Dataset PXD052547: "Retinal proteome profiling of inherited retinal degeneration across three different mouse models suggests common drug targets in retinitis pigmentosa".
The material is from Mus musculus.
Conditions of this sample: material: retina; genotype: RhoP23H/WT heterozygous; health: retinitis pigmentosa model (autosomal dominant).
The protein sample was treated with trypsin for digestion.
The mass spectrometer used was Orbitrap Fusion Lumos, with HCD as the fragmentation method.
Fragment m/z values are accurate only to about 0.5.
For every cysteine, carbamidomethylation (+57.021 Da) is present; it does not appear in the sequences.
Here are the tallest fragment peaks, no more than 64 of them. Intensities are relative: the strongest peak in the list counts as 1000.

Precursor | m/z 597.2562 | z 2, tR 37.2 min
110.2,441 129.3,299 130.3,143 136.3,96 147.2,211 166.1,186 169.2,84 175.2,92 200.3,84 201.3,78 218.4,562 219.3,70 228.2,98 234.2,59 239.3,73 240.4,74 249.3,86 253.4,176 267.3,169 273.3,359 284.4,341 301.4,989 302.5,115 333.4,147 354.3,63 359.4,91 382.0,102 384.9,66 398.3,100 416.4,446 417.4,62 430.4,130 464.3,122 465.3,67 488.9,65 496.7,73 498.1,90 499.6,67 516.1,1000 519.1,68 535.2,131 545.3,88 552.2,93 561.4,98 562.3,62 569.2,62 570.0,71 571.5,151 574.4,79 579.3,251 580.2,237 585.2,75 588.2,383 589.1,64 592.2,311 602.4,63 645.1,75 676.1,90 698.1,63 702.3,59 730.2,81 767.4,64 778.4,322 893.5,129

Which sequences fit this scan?
1. YHDWGAMDAK | near certain, 99%

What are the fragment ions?
y9(2+) = 516.1 | b2 = 301.4 | y2 = 218.4 | b3 = 416.4 | immonium H = 110.2 | parent-18(2+) = 588.2 | a2 = 273.3 | y7 = 778.4 | y6 = 592.2 | y1-18 = 129.3 | y1 = 147.2 | y3 = 333.4 | y5 = 535.2 | y8 = 893.5 | y4 = 464.3 | b3-18 = 398.3 | y2-18 = 200.3 | b6 = 730.2 | b4 = 602.4 | b3 iso1 = 417.4

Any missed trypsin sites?
Zero missed sites.

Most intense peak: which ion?
Identity of m/z 516.1: y9(2+) - the last 9 residues (HDWGAMDAK), charge 2+.

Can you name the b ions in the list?
b2, b3, b4 and b6.

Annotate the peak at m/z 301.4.
That's b2 at m/z 301.4, in other words the first 2 residues (YH), charge 1+.